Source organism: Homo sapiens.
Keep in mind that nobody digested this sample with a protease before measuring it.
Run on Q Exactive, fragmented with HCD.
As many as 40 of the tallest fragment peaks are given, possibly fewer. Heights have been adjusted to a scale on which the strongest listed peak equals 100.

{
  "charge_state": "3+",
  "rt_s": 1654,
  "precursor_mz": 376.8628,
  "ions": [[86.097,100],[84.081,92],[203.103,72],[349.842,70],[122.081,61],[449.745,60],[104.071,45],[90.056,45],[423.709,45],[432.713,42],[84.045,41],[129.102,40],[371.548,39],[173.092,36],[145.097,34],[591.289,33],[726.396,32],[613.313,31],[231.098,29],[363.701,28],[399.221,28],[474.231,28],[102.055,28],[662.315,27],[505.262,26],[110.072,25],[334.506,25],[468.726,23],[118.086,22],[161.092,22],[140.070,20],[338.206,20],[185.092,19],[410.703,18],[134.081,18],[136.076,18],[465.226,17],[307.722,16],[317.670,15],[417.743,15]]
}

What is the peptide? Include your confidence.
TETALYRKM(+15.99)
Posterior probability: 0.99

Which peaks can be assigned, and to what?
immonium E-18: 84.045
immonium K-17: 84.081
immonium L/I: 86.097
immonium E: 102.055
immonium Y: 136.076
a2: 203.103
b2: 231.098
y5^2: 363.701
y6^2: 399.221
y7-64^2: 417.743
y7^2: 449.745
y8-18^2: 505.262
y4: 613.313
y5: 726.396

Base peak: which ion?
m/z 86.097 is identified as immonium L/I, representing the immonium ion of leucine or isoleucine.